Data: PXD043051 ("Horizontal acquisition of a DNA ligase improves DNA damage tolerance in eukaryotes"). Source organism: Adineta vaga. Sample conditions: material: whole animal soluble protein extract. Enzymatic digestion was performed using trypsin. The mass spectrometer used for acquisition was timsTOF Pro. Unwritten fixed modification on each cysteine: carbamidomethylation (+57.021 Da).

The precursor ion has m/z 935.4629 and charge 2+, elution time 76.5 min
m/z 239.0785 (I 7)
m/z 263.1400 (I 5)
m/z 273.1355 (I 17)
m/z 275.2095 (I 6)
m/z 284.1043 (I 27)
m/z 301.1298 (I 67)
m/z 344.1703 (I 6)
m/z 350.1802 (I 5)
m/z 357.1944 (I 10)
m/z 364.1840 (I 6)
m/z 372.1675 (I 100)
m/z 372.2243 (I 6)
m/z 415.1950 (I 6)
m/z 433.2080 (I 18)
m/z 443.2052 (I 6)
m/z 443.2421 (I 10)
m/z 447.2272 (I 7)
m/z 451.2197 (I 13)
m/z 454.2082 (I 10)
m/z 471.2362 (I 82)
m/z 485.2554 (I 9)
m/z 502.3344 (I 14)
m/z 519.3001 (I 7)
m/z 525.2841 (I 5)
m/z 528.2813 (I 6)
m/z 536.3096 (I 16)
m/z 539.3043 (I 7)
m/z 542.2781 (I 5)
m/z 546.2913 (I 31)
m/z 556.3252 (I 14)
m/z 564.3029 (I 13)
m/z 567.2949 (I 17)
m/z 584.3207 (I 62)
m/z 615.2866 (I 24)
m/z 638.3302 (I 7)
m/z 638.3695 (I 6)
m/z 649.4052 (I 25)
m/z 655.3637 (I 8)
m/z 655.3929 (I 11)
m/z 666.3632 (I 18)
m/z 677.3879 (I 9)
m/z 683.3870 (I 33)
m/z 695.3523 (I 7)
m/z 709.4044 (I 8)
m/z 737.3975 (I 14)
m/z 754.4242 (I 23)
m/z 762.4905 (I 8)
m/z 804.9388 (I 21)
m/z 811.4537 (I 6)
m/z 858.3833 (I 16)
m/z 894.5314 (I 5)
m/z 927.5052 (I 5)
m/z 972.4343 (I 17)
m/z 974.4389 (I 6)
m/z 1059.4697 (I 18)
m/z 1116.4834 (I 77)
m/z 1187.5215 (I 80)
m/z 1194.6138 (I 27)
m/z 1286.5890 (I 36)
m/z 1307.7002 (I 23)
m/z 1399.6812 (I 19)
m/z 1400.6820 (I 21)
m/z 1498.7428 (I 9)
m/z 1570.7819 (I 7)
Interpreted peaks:
273.1355: a2
284.1043: b2-NH3
301.1298: b2
344.1703: a3
357.1944: int(WAV)
372.1675: b3
443.2421: a4
454.2082: b4-NH3
471.2362: b4
556.3252: a5
567.2949: b5-NH3
584.3207: b5
615.2866: y4
655.3929: a6
666.3632: b6-NH3
683.3870: b6
737.3975: b7-NH3
754.4242: b7
811.4537: b8
858.3833: y6
972.4343: y7
1059.4697: y8
1116.4834: y9
1187.5215: y10
1286.5890: y11
1399.6812: y12
1400.6820: b13-H2O
1498.7428: y13
First choice: NWAVLVAGSNGWYNYR
Estimated confidence: secure
Close rivals: none
Modifications: none
Elemental formula: C87H120N24O23
Bonds covered: 10 of 15